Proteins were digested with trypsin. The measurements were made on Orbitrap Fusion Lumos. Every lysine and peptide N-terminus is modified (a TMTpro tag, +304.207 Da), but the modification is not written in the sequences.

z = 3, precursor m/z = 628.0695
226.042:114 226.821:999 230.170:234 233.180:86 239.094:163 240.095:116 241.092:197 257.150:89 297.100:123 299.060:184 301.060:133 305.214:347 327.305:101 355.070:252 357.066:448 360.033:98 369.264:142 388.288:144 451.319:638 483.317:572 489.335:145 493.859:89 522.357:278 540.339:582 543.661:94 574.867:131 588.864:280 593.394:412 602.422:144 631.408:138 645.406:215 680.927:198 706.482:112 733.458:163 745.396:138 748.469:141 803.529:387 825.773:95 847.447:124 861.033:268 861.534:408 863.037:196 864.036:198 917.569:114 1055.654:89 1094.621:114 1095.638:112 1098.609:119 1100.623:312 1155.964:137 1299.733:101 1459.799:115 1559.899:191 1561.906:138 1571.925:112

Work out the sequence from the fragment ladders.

Precursor neutral mass is 1881.187 Da (m/z 628.0695, charge state 3+).

Beginning at water plus a proton (19.018), read the y ions from the C-terminus:
y1 451.319: +432.301 = K(+304.21)
y2 522.357: +71.038 = A
y3 593.394: +71.037 = A
y4 706.482: +113.088 = L/I
y5 803.529: +97.047 = P
y6 917.569: +114.040 = N
Intact peptide (MH+) less the final y ion: 964.62 = residues left unassigned

Reading, N- to C-terminus: {964.62}NPLAAK (unresolved stretches are given as masses). Any L could be I.

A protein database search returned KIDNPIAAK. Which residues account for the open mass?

The gap of 964.62 is (+304.21)-K(+304.21)ID, calculated 964.620.
Peptide mass: 1881.187 Da (calculated).

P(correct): 0.99
Peaks accounted for: 305.214 whole tag, 369.264 b1++, 451.319 y1, 483.317 b3++, 522.357 y2, 540.339 b4++, 588.864 b5++, 593.394 y3, 645.406 b6++, 680.927 b7++, 706.482 y4, 803.529 y5, 917.569 y6